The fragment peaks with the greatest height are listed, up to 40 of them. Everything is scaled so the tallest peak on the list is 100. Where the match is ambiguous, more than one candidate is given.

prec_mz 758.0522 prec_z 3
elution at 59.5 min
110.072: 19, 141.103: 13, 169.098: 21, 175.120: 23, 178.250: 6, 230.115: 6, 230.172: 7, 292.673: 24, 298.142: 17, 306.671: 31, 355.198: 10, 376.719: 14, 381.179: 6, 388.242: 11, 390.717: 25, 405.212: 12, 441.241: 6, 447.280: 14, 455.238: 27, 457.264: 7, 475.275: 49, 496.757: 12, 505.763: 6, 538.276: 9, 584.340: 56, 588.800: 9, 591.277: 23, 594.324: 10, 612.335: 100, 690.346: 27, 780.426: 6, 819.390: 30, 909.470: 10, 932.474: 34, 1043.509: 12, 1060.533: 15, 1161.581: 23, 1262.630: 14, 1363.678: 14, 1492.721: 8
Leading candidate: (tmt)-TGSHPAETTTQLEVGETER (99%)
Modified residues: a TMT 6/10/11-plex tag on the N-terminus | Mass error: +7.3 ppm | Bond coverage: 15 of 18 | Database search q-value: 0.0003 | Protein match: Putative cell wall binding repeat 2-containing protein (Dhaf_2312, B8FTA9) | Measured neutral mass: 2271.135 Da | Peptide ends: one end was not made by the enzyme | Stretches of unproven order: T1-G2, G15-E16, T17-E18
Identified fragments: [(110.072, "imm H"), (141.103, "int PA-CO"), (169.098, "int PA"), (175.120, "y1"), (230.115, "int TQ"), (230.172, "tag ion"), (298.142, "int PAE"), (306.671, "b4^2+"), (355.198, "b5^2+"), (388.242, "b2"), (390.717, "b6^2+"), (405.212, "y3"), (447.280, "a3"), (455.238, "b7^2+"), (457.264, "b3-H2O"), (475.275, "b3"), (496.757, "b8-H2O^2+"), (505.763, "b8^2+"), (584.340, "a4"), (591.277, "y5"), (594.324, "b4-H2O"), (612.335, "b4"), (690.346, "y6"), (780.426, "b6"), (819.390, "y7"), (909.470, "b7"), (932.474, "y8"), (1043.509, "y9-NH3"), (1060.533, "y9"), (1161.581, "y10"), (1262.630, "y11"), (1363.678, "y12"), (1492.721, "y13")]

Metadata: The analysed material came from Desulfitobacterium hafniense DCB-2. Conditions of this sample: strain: DCB-2; material: cells; extract: OFF-Gel peptide fraction; fraction: 02. Digested with trypsin. Data were collected with HCD fragmentation on Orbitrap Fusion Lumos.